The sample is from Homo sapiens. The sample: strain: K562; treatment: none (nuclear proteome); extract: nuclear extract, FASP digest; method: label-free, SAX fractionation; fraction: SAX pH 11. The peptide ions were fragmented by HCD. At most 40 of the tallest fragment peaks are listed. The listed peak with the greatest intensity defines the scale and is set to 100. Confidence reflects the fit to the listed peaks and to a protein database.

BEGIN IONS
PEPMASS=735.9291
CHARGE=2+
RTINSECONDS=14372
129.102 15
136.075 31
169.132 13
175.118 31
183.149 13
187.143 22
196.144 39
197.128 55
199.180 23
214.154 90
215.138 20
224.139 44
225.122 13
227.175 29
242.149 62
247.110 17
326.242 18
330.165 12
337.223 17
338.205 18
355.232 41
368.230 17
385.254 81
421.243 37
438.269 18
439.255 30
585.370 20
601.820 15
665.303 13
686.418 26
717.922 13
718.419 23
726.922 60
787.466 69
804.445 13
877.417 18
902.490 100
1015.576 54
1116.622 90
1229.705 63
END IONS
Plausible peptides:
1) QLLTLDTTSIPLR: 99%
Theoretical neutral mass: 1469.8453 Da
Protein's organism: Homo sapiens
Precursor neutral mass: 1469.844 Da
Order taken from the database: Q1-L2, S9-I10, P11-L12
Peak assignments:
m/z 902.490: y8
m/z 214.154: a2
m/z 1116.622: y10
m/z 385.254: y3
m/z 787.466: y7
m/z 1229.705: y11
m/z 242.149: b2
m/z 726.922: prec-H2O^2
m/z 197.128: internal LT-H2O
m/z 1015.576: y9
m/z 224.139: b2-H2O
m/z 355.232: b3
m/z 175.118: y1
m/z 439.255: b4-NH3
m/z 227.175: internal LL
m/z 686.418: y6
m/z 199.180: internal LL-CO
m/z 187.143: internal LT-CO
m/z 585.370: y5
m/z 215.138: internal LT
m/z 338.205: b3-NH3
m/z 438.269: b4-H2O
m/z 337.223: b3-H2O
m/z 368.230: y3-NH3
m/z 225.122: b2-NH3
m/z 330.165: internal TLD